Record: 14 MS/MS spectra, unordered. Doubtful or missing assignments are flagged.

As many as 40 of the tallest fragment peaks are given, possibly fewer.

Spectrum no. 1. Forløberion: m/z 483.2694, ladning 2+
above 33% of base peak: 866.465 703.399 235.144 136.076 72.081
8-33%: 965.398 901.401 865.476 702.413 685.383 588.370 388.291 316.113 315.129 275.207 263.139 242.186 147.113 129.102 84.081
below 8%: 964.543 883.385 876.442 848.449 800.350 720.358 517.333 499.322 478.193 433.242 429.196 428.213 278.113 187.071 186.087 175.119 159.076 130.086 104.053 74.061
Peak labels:
m/z 147.113: y1 +K
m/z 275.207: y2 +K
m/z 388.291: y3 +L
m/z 517.333: y4 +E
m/z 588.370: y5 +A
m/z 703.399: y6 +N[+0.9840]
m/z 866.465: y7 +Y
m/z 263.139: b2 +VY
m/z 129.102: y1-H2O
m/z 130.086: y1-NH3
m/z 499.322: y4-H2O
m/z 685.383: y6-H2O
m/z 848.449: y7-H2O
m/z 235.144: a2
m/z 159.076: internal-N[+0.9840]A-CO
m/z 187.071: internal-N[+0.9840]A
m/z 242.186: internal-LK
m/z 316.113: internal-N[+0.9840]AE
m/z 429.196: internal-N[+0.9840]AEL
m/z 72.081: immonium V
m/z 84.081: immonium K-NH3
m/z 136.076: immonium Y
Assignment: VYN[+0.9840]AELKK 98%
Modified residues: deamidation on N3; Mass error: +1.3 ppm; Explained intensity: 81%; Backbone bonds with an ion: 7 of 7; Residues whose order the peaks leave open: none

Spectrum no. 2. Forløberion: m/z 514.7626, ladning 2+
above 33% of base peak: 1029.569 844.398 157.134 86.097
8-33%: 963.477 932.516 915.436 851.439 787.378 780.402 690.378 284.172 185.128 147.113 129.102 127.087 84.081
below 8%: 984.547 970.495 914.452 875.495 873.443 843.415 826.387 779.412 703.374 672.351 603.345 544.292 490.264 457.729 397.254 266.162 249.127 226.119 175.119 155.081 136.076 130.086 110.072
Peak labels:
m/z 147.113: y1 +K
m/z 284.172: y2 +H
m/z 397.254: y3 +L
m/z 544.292: y4 +M[+15.9949]
m/z 672.351: y5 +Q
m/z 787.378: y6 +N[+0.9840]
m/z 844.398: y7 +G
m/z 915.436: y8 +A
m/z 185.128: b2 +IA
m/z 129.102: y1-H2O
m/z 130.086: y1-NH3
m/z 266.162: y2-H2O
m/z 780.402: y7-CH4SO
m/z 851.439: y8-CH4SO
m/z 157.134: a2
m/z 84.081: immonium K-NH3
m/z 86.097: immonium L/I
m/z 110.072: immonium H
Assignment: IAGN[+0.9840]QM[+15.9949]LHK 98%
Modified residues: deamidation on N4 and oxidation on M6; Mass error: -1.4 ppm; Explained intensity: 67%; Backbone bonds with an ion: 8 of 8; Residues whose order the peaks leave open: none

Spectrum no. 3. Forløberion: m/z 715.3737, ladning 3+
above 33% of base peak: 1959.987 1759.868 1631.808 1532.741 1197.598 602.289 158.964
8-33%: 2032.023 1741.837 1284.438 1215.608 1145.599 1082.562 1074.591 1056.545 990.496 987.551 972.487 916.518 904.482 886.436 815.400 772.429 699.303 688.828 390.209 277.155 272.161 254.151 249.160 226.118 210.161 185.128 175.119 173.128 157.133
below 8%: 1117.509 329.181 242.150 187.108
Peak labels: none made
Assignment: none found

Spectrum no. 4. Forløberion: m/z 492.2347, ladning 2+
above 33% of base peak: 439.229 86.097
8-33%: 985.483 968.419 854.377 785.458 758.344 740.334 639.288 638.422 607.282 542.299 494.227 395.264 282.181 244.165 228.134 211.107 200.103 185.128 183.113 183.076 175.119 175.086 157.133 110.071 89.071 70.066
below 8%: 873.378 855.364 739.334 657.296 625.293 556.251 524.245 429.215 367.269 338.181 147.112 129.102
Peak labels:
m/z 147.112: y1 +K
m/z 740.334: y6
m/z 855.364: y7 +D
m/z 494.227: b4
m/z 129.102: y1-H2O
m/z 86.097: immonium L/I
Assignment: KDLDEVDK with a sodium ion in place of a proton (+21.982 Da); the site is not settled 50%

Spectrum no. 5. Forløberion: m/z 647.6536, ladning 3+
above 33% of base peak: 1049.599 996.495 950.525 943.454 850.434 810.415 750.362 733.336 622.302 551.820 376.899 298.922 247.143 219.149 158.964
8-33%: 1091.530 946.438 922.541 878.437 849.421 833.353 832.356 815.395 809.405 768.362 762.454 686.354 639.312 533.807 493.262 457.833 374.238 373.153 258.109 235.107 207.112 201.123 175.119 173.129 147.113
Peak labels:
m/z 147.113: y1 +K
m/z 493.262: y5
m/z 622.302: y6 +E
m/z 750.362: y7 +Q
m/z 849.421: y8 +V
m/z 996.495: y9 +F
m/z 686.354: b6
m/z 815.395: b7 +E
m/z 943.454: b8 +Q
m/z 733.336: y7-NH3
m/z 373.153: internal-PQM[+15.9949]
Assignment: IPQM[+15.9949]TVEQFVQETTGSK selected as M+2 90%; alternatively IP[+15.9949]QMTVEQFVQETTGSK selected as M+2 5%
Localization is not certain.
Modified residues: oxidation on M4; Explained intensity: 31%; Backbone bonds with an ion: 8 of 16; Residues whose order the peaks leave open: I1-V6, T13-S16

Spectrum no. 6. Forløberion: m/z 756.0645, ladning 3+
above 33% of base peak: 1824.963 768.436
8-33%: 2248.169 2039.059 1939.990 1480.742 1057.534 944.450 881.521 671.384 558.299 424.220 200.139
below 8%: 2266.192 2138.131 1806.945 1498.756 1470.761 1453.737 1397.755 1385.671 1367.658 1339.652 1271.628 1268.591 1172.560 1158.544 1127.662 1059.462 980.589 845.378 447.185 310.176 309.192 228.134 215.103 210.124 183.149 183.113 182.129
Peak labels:
m/z 558.299: y6
m/z 671.384: y7 +I
m/z 768.436: y8 +P
m/z 881.521: y9 +L
m/z 980.589: y10 +V
m/z 1127.662: y11 +F
m/z 1824.963: y17
m/z 1939.990: y18 +D
m/z 2039.059: y19 +V
m/z 2138.131: y20 +V
m/z 228.134: b2 +QV
m/z 1385.671: b12
m/z 1498.756: b13 +L
m/z 1806.945: y17-H2O
m/z 210.124: b2-H2O
m/z 309.192: b3-H2O
m/z 310.176: b3-NH3
m/z 424.220: b4-H2O
m/z 1268.591: b11-H2O
m/z 1367.658: b12-H2O
m/z 1480.742: b13-H2O
m/z 200.139: a2
m/z 1470.761: a13
m/z 2266.192: p
m/z 215.103: internal-VD
Assignment: QVVDPSKDFTFVLPIGASAPR plus a sodium ion in place of a proton (+21.982 Da), site not determined 90%

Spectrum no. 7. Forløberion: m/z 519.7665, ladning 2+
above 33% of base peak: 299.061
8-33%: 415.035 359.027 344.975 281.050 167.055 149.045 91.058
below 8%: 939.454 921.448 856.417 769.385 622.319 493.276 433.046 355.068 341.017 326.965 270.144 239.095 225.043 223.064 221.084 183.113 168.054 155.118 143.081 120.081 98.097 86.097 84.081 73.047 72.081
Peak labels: none made
Assignment: unknown

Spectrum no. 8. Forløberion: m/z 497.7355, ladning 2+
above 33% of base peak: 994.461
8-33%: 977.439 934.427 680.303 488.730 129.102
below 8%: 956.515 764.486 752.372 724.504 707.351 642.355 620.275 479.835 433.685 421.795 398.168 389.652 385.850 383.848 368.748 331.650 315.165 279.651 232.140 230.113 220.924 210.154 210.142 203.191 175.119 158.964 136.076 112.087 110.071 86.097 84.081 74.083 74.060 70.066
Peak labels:
m/z 175.119: y1 +R
m/z 232.140: y2 +G
m/z 680.303: y6
m/z 398.168: y7++ +D
m/z 433.685: y8++ +A
m/z 315.165: b3 +KAD
m/z 331.650: y6-H2O++
m/z 389.652: y7-NH3++
m/z 488.730: p-H2O++
m/z 994.461: p
m/z 70.066: immonium P
m/z 84.081: immonium K-NH3
m/z 86.097: immonium L/I
m/z 112.087: immonium R-NH3
Assignment: KADPEAIGR + a calcium ion in place of two protons (+37.947 Da) (site open) 90%

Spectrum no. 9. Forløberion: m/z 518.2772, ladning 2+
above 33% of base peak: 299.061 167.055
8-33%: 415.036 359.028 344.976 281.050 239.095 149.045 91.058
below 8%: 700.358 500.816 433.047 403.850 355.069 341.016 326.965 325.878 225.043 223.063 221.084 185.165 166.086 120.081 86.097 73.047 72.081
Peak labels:
m/z 166.086: y1 +F
m/z 700.358: b9
m/z 185.165: a2
m/z 72.081: immonium V
m/z 86.097: immonium L/I
m/z 120.081: immonium F
Assignment: IVSGAASGGAVF 60%

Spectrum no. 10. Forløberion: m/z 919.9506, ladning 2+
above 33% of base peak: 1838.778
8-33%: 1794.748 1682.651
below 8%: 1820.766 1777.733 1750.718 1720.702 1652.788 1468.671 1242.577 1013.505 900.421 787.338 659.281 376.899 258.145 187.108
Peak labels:
m/z 187.108: y2 +PA
m/z 258.145: y3 +A
m/z 659.281: b6
m/z 787.338: b7 +Q
m/z 900.421: b8 +I
m/z 1013.505: b9 +I
m/z 1242.577: b12 +GGD
m/z 1468.671: b14 +PE
m/z 1652.788: b16 +IA
Assignment: SHGYDVQIIGGDPEIAPA 90%
Modified residues: none; Mass error: +1.1 ppm; Explained intensity: 11%; Backbone bonds with an ion: 8 of 17; Residues whose order the peaks leave open: S1-V6, G10-D12, P13-E14, P17-A18

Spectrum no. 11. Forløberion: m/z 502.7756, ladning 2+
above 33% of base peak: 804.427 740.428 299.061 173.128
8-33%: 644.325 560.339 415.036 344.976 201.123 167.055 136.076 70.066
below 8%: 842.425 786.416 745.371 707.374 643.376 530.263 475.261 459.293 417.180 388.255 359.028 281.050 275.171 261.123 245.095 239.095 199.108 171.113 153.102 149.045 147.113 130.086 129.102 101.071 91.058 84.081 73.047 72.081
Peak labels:
m/z 147.113: y1 +K
m/z 275.171: y3 +GA
m/z 388.255: y4 +L
m/z 459.293: y5 +A
m/z 560.339: y6 +T
m/z 707.374: y7 +M[+15.9949]
m/z 804.427: y8 +P
m/z 201.123: b2 +TV
m/z 129.102: y1-H2O
m/z 130.086: y1-NH3
m/z 643.376: y7-CH4SO
m/z 740.428: y8-CH4SO
m/z 786.416: y8-H2O
m/z 173.128: a2
m/z 171.113: internal-LG
m/z 245.095: internal-PM[+15.9949]
m/z 417.180: internal-PM[+15.9949]TA
m/z 530.263: internal-PM[+15.9949]TAL
m/z 70.066: immonium P
m/z 72.081: immonium V
m/z 84.081: immonium K-NH3
Assignment: TVPM[+15.9949]TALGAK 99%
Modified residues: oxidation on M4; Mass error: -0.6 ppm; Explained intensity: 68%; Backbone bonds with an ion: 7 of 9; Residues whose order the peaks leave open: T1-V2, G8-A9

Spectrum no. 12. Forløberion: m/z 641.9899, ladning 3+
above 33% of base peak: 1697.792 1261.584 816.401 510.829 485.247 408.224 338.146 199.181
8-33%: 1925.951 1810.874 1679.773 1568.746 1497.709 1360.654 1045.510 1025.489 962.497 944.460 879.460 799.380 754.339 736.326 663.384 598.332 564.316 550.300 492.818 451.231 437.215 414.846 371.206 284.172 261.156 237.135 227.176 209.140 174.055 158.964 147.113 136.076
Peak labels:
m/z 147.113: y1 +K
m/z 284.172: y2 +H
m/z 371.206: y3 +S
m/z 485.247: y4 +N
m/z 598.332: y5 +I
m/z 816.401: y6 +W[+31.9898]
m/z 944.460: y7 +Q
m/z 1045.510: y8 +T
m/z 1261.584: y10 +SE
m/z 1360.654: y11 +V
m/z 1497.709: y12 +H
m/z 1568.746: y13 +A
m/z 1697.792: y14 +E
m/z 1810.874: y15 +I
m/z 227.176: b2 +LI
m/z 564.316: b5 +EAH
m/z 663.384: b6 +V
m/z 879.460: b8 +SE
m/z 799.380: y6-NH3
m/z 1679.773: y14-H2O
m/z 962.497: b9-H2O
m/z 199.181: a2
m/z 209.140: internal-HV-CO
m/z 237.135: internal-HV
m/z 338.146: internal-EAH
m/z 437.215: internal-EAHV
m/z 451.231: internal-IEAH
Assignment: LIEAHVSETQW[+31.9898]INSHK 90%
Modified residues: dioxidation on W11; Mass error: -0.4 ppm; Explained intensity: 73%; Backbone bonds with an ion: 14 of 15; Residues whose order the peaks leave open: S7-E8

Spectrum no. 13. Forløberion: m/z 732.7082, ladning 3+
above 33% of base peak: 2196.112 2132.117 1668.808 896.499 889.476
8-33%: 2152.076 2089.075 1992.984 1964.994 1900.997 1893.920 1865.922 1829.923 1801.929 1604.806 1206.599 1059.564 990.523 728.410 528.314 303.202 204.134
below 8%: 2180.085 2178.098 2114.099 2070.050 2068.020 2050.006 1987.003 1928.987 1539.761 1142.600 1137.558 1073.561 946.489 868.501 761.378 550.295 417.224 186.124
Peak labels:
m/z 204.134: y2 +GK
m/z 303.202: y3 +V
m/z 528.314: y5 +PQ
m/z 889.476: y8 +PIE[+21.9819]
m/z 990.523: y9 +T
m/z 1137.558: y10 +M[+15.9949]
m/z 417.224: b3 +YPR
m/z 728.410: b6 +PTL
m/z 896.499: b8 +PA
m/z 1059.564: b9 +Y
m/z 1206.599: b10 +M[+15.9949]
m/z 1668.808: b14
m/z 1893.920: b16 +PQ
m/z 1992.984: b17 +V
m/z 2050.006: b18 +G
m/z 186.124: y2-H2O
m/z 1073.561: y10-CH4SO
m/z 1142.600: b10-CH4SO
m/z 1604.806: b14-CH4SO
m/z 1829.923: b16-CH4SO
m/z 1928.987: b17-CH4SO
m/z 868.501: a8
m/z 1865.922: a16
m/z 1964.994: a17
m/z 2196.112: p
Assignment: YPRPTLPAYM[+15.9949]TPIEPQVGK and a sodium ion in place of a proton (+21.982 Da), position not fixed by the fragments 90%

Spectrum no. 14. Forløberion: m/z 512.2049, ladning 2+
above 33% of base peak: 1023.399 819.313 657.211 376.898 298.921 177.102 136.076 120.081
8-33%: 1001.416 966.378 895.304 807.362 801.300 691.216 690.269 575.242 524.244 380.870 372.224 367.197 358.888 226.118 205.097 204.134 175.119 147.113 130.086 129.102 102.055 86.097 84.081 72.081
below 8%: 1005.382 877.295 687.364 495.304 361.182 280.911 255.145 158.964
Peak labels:
m/z 147.113: y1 +K
m/z 204.134: y2 +G
m/z 367.197: y3 +Y
m/z 575.242: y5 +AD[+21.9819]
m/z 690.269: y6 +D
m/z 819.313: y7 +E
m/z 966.378: y8 +F
m/z 205.097: b2 +GF
m/z 657.211: b6
m/z 877.295: b8 +YG
m/z 129.102: y1-H2O
m/z 130.086: y1-NH3
m/z 801.300: y7-H2O
m/z 177.102: a2
m/z 1023.399: p
m/z 84.081: immonium K-NH3
m/z 102.055: immonium E
m/z 120.081: immonium F
m/z 136.076: immonium Y
Assignment: GFEDADYGK, carrying a sodium ion in place of a proton (+21.982 Da) at an undetermined site 90%

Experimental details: Material from Nitrososphaera viennensis EN76 was analysed. The study characterises the membrane protein complexes of the ammonia-oxidizing archaeon Nitrososphaera viennensis to determine the subunit composition of the ammonia monooxygenase (AMO) complex. Membrane proteins from bioreactor-grown cells were separated by blue native PAGE, and gel bands were analysed by proteomics. The main AMO band was further resolved by SDS-Tricine-PAGE, and an AmoC band was digested with trypsin, chymotrypsin or GluC to distinguish AmoC homologs. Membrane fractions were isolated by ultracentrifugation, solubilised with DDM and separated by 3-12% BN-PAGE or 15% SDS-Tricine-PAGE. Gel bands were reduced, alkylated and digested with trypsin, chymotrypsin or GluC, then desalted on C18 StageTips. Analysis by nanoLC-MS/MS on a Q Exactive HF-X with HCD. Digestion of the proteins employed trypsin. Where isotope peaks gave a fragment's charge, it was converted to its singly charged m/z.